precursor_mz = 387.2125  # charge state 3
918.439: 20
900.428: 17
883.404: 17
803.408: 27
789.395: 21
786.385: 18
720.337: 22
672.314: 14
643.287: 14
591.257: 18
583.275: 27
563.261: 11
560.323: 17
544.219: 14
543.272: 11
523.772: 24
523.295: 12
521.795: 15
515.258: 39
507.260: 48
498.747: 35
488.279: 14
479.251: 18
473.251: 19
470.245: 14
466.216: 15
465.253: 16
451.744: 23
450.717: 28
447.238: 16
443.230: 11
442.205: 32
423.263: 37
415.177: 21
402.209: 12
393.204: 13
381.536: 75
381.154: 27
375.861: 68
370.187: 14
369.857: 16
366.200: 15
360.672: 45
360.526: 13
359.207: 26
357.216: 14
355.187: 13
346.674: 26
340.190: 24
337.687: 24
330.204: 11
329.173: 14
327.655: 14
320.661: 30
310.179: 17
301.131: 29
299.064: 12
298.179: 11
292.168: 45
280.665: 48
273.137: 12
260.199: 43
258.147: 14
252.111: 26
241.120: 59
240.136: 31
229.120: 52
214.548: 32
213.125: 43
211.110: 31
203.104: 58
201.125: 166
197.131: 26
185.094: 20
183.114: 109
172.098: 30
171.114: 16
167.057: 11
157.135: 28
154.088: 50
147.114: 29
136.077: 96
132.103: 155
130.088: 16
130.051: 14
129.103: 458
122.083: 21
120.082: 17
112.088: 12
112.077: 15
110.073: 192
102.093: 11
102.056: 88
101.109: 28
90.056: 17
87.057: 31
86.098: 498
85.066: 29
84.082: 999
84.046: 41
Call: KEVENHYKL
Reliability: almost certain
Modified residues: none | Chemical formula: C52H82N14O16 | Calculated monoisotopic mass: 1158.6033 Da | Mass error: +10.6 ppm | Share of listed intensity explained: 59% | Source protein: Histone PARylation factor 1 (HPF1, Q9NWY4) | Position in protein: 39-47 | Order not fixed by the main ion series: K1-E2
Fragment matches: y1 (132.103), y2 (260.199), y3 (423.263), y4 (560.323), y4++ (280.665), y5++ (337.687), y6 (803.408), y6++ (402.209), y7++ (451.744), b2 (258.147), b3 (357.216), b7 (900.428), b7++ (450.717), y5-NH3++ (329.173), y6-NH3 (786.385), y6-H2O++ (393.204), y7-NH3++ (443.230), y8-H2O++ (507.260), b2-H2O (240.136), b2-NH3 (241.120), b3-NH3 (340.190), b5-NH3 (583.275), b6-NH3 (720.337), b6-NH3++ (360.672), b7-NH3 (883.404), b7-NH3++ (442.205), a1 (101.109), precursor-NH3+++ (381.536), ENH internal (381.154), NHY internal (415.177), NHYK internal (543.272), ENHY internal (544.219), immonium E-H2O (84.046), immonium K-NH3 (84.082), immonium L/I (86.098), immonium N (87.057), immonium E (102.056), immonium H (110.073), immonium Y (136.077)

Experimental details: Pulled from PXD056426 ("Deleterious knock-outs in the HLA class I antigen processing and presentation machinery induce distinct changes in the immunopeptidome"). Organism of origin: Homo sapiens. Recorded for this sample: strain: HAP1; material: cultured cells; extract: HLA class I immunopeptides (W6/32 immunoprecipitation). The peptides went into the measurement without being digested by a protease. Acquired on Q Exactive HF with HCD.